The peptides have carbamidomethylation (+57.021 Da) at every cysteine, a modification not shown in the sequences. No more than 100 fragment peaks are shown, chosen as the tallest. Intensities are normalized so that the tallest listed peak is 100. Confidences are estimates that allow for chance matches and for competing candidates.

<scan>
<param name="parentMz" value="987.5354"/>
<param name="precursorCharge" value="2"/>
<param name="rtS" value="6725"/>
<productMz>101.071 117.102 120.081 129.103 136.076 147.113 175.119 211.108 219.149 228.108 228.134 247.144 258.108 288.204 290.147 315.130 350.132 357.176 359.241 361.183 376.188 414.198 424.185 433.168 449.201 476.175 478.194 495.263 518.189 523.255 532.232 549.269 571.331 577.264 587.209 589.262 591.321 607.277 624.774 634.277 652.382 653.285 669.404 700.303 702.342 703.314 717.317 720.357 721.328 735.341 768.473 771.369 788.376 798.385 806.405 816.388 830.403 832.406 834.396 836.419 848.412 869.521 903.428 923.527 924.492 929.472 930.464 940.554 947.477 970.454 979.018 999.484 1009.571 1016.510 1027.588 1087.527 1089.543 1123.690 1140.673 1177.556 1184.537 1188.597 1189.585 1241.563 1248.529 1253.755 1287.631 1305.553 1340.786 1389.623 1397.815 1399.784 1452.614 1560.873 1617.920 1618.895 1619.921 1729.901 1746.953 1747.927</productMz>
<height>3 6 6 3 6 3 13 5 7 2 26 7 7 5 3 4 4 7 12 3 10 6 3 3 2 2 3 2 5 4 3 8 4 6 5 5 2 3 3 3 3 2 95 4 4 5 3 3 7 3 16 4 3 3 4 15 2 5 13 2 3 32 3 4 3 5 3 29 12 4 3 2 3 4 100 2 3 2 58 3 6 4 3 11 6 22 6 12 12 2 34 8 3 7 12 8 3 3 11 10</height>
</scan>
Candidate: VQEGYGSLISATVPNVALR
Certainty: confident
Modified residues: none | Precursor error: -1.0 ppm | Share of listed intensity explained: 70% | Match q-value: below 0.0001 | Measured neutral mass: 1973.056 Da | Stretches of unproven order: V1-Q2, P14-V16
Peak assignments: 175.119: y1+, 288.204: y2+, 359.241: y3+, 669.404: y6+, 768.473: y7+, 869.521: y8+, 940.554: y9+, 1027.588: y10+, 1140.673: y11+, 1253.755: y12+, 1340.786: y13+, 1397.815: y14+, 1560.873: y15+, 1746.953: y17+, 228.134: b2+, 357.176: b3+, 414.198: b4+, 577.264: b5+, 634.277: b6+, 834.396: b8+, 947.477: b9+, 652.382: y6-NH3+, 923.527: y9-NH3+, 1009.571: y10-H2O+, 1729.901: y17-NH3+, 211.108: b2-NH3+, 816.388: b8-H2O+, 929.472: b9-H2O+, 930.464: b9-NH3+, 1016.510: b10-H2O+, 1188.597: b12-H2O+, 1189.585: b12-NH3+, 549.269: a5+, 806.405: a8+, 979.018: precursor-NH3++, 258.108: int QE, 315.130: int QEG, 350.132: int EGY, 478.194: int QEGY, 101.071: Q immonium, 136.076: Y immonium

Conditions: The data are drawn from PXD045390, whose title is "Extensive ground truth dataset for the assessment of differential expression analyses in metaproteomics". Proteolytic enzyme: trypsin. Instrument used: Orbitrap Exploris 480. Fragmentation used: HCD.